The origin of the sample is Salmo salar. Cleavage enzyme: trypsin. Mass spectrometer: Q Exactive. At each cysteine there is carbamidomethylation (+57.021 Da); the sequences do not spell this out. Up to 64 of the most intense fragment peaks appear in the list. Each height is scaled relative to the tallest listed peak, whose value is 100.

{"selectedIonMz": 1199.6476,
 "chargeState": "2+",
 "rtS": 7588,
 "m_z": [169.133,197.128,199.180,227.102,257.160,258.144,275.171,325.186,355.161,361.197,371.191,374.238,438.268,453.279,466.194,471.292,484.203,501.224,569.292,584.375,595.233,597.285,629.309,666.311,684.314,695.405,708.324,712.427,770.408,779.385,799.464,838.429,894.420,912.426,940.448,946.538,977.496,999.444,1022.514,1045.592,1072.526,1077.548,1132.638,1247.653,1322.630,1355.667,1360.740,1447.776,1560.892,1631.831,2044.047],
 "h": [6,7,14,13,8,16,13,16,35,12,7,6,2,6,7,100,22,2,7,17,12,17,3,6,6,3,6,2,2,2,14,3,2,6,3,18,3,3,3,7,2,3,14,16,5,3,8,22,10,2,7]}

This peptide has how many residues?
Peptide length = 21 residues.

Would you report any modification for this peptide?
None to report.

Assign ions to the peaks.
y2 +QK	275.171
y3 +V	374.238
y4 +P	471.292
y5 +L	584.375
y6 +Q	712.427
y7 +S	799.464
y8 +F	946.538
y9 +V	1045.592
y10 +S	1132.638
y11 +D	1247.653
y12 +L	1360.740
y13 +S	1447.776
y18	2044.047
y18^2+	1022.514
b7	838.429
y2-H2O	257.160
y2-NH3	258.144
y4-H2O	453.279
y6-NH3	695.405
y19-H2O^2+	1077.548
a2	199.180
int(PV-CO)	169.133
int(PV)	197.128
int(PE)	227.102
int(PVQ)	325.186
int(QPE)	355.161
int(QEL)	371.191
int(QLPV)	438.268
int(PEQE)	484.203
int(PEQEL)	597.285
int(PEQELS)	684.314

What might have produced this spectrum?
#1 LLQPEQELSLDSVFSQLPVQK: 99%

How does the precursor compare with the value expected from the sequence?
Theory gives m/z 1199.6468; the error is then +0.6 ppm.

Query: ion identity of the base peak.
That peak, m/z 471.292, is y4: the last 4 residues (PVQK), charge 1+.